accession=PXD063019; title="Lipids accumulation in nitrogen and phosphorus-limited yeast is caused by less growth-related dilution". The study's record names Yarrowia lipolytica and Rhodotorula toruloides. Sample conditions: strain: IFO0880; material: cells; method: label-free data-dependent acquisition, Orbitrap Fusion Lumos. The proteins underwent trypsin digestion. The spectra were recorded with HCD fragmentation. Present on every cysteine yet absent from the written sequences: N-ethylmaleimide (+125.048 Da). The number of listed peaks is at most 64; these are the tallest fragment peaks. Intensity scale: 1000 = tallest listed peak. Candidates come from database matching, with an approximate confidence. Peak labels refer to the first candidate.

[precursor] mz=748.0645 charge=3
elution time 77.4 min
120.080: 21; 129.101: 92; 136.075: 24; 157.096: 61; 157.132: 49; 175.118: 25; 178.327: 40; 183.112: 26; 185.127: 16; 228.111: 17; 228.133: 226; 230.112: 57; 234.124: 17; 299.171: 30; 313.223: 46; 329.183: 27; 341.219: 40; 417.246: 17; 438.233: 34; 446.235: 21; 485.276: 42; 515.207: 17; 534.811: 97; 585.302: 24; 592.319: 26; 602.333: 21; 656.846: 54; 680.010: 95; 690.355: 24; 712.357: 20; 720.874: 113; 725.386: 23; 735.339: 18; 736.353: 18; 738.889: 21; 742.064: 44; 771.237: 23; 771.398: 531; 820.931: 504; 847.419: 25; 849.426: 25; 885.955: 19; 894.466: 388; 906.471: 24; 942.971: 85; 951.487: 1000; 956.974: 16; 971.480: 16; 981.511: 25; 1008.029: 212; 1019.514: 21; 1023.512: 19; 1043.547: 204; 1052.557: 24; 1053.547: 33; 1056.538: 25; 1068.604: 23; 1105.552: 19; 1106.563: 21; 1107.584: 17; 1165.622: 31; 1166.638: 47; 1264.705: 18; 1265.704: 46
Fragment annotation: 120.080 immonium F | 129.101 a2+ | 157.096 b2+ | 157.132 internal AI-CO | 175.118 y1+ | 185.127 internal AI | 228.133 b3+ | 230.112 internal TQ | 299.171 internal AIN | 313.223 a4+ | 329.183 internal VTQ | 341.219 b4+ | 417.246 y3+ | 438.233 b5-NH3+ | 485.276 y8++ | 534.811 y9++ | 585.302 b6-NH3+ | 592.319 y10++ | 602.333 b6+ | 656.846 y11++ | 712.357 y12-NH3++ | 720.874 y12++ | 742.064 precursor-H2O+++ | 771.398 y13++ | 820.931 y14++ | 885.955 y15-NH3++ | 894.466 y15++ | 942.971 y16-NH3++ | 951.487 y16++ | 1008.029 y17++ | 1043.547 y18++ | 1068.604 y9+ | 1165.622 y10-H2O+
Top hit: GVAINFVTQEDVPALRDIER
Estimated confidence: very high
Modifications: none; Chemical formula: C98H160N28O32; Precursor mass error: -1.6 ppm; Cleavages seen: 13 of 19